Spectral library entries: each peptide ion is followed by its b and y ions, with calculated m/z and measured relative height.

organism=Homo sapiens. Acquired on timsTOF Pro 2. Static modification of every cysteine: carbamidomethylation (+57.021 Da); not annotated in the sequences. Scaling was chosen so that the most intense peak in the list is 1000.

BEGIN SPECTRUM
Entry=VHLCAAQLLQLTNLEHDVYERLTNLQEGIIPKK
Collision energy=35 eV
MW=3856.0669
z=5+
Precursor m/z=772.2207
mz | rel_int | Annotation
237.135 | 798 | b2
326.665 | 656 | b6²⁺
350.219 | 463 | b3
372.261 | 748 | y3
390.695 | 449 | b7²⁺
447.237 | 519 | b8²⁺
485.345 | 326 | y4
503.779 | 578 | b9²⁺
510.249 | 275 | b4
513.321 | 376 | y9²⁺
567.808 | 560 | b10²⁺
581.286 | 271 | b5
624.350 | 449 | b11²⁺
652.324 | 527 | b6
655.450 | 151 | y6
731.895 | 514 | b13²⁺
780.382 | 945 | b7
784.493 | 1000 | y7
788.437 | 151 | b14²⁺
893.466 | 477 | b8
901.512 | 60 | y15²⁺
912.551 | 638 | y8
951.046 | 592 | y16²⁺
979.002 | 454 | b17²⁺
1006.550 | 454 | b9
1008.560 | 546 | y17²⁺
1077.089 | 316 | y18²⁺
1134.609 | 216 | b10
1141.611 | 266 | y19²⁺
1255.174 | 349 | y21²⁺
1305.698 | 381 | y22²⁺
1309.181 | 50 | b22²⁺
1426.269 | 330 | y24²⁺
END SPECTRUM

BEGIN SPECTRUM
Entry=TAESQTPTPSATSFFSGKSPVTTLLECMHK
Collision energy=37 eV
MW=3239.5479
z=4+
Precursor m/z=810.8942
mz | rel_int | Annotation
302.135 | 525 | b3
389.167 | 149 | b4
517.225 | 439 | b5
566.778 | 384 | y9²⁺
616.312 | 369 | y10²⁺
618.273 | 231 | b6
664.839 | 247 | y11²⁺
704.285 | 443 | y5
715.326 | 506 | b7
772.402 | 757 | y13²⁺
800.913 | 141 | y14²⁺
816.373 | 333 | b8
817.370 | 243 | y6
917.963 | 471 | y16²⁺
930.454 | 192 | y7
991.497 | 302 | y17²⁺
1000.458 | 184 | b10
1031.501 | 278 | y8
1035.013 | 349 | y18²⁺
1085.537 | 396 | y19²⁺
1121.056 | 86 | y20²⁺
1132.549 | 212 | y9
1164.572 | 404 | y21²⁺
1172.543 | 184 | b12
1213.098 | 1000 | y22²⁺
1312.148 | 271 | y24²⁺
1328.670 | 369 | y11
1415.702 | 78 | y12
END SPECTRUM

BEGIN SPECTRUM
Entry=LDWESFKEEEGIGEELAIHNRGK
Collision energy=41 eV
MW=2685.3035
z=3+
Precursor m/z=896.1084
mz | rel_int | Annotation
360.235 | 805 | y3
454.775 | 746 | y8²⁺
474.278 | 780 | y4
544.240 | 610 | b4
611.337 | 763 | y5
612.328 | 415 | y11²⁺
631.272 | 704 | b5
675.796 | 831 | b11²⁺
724.421 | 1000 | y6
761.902 | 678 | y14²⁺
778.341 | 271 | b6
795.458 | 644 | y7
826.424 | 881 | y15²⁺
889.891 | 517 | b15²⁺
890.945 | 746 | y16²⁺
906.436 | 161 | b7
946.433 | 602 | b16²⁺
1028.526 | 746 | y18²⁺
1035.478 | 491 | b8
1037.585 | 365 | y9
1072.043 | 347 | y19²⁺
1136.564 | 458 | y20²⁺
1164.521 | 76 | b9
1223.649 | 746 | y11
1287.117 | 737 | y22²⁺
1293.563 | 178 | b10
1463.669 | 534 | b12
END SPECTRUM

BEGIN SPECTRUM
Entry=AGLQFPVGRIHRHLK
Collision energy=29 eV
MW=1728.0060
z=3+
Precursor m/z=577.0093
mz | rel_int | Annotation
242.150 | 281 | b3
370.208 | 269 | b4
480.304 | 320 | y7²⁺
508.815 | 391 | y8²⁺
517.277 | 264 | b5
606.875 | 1000 | y10²⁺
666.886 | 88 | b12²⁺
680.410 | 667 | y11²⁺
735.415 | 245 | b13²⁺
744.439 | 426 | y12²⁺
791.958 | 210 | b14²⁺
800.981 | 315 | y13²⁺
829.492 | 245 | y14²⁺
END SPECTRUM

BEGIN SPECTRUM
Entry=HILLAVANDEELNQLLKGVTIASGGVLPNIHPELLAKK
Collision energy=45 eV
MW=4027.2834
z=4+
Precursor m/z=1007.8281
mz | rel_int | Annotation
251.150 | 749 | b2
346.245 | 755 | y3
364.234 | 619 | b3
468.287 | 898 | y8²⁺
477.318 | 1000 | b4
548.355 | 388 | b5
630.377 | 816 | y11²⁺
647.424 | 538 | b6
686.919 | 558 | y12²⁺
718.461 | 395 | b7
780.904 | 571 | b14²⁺
798.508 | 612 | y7
837.446 | 993 | b15²⁺
935.567 | 497 | y8
947.531 | 449 | b9
979.575 | 714 | y19²⁺
986.547 | 612 | b18²⁺
1036.081 | 313 | b19²⁺
1057.620 | 660 | y21²⁺
1086.605 | 592 | b20²⁺
1178.210 | 449 | y23²⁺
1178.665 | 61 | b22²⁺
1250.692 | 619 | b24²⁺
1259.747 | 605 | y11
1279.203 | 728 | b25²⁺
1298.781 | 578 | y25²⁺
1318.700 | 395 | b12
1328.737 | 823 | b26²⁺
1385.279 | 599 | b27²⁺
1560.802 | 564 | b14
1598.901 | 259 | y30²⁺
END SPECTRUM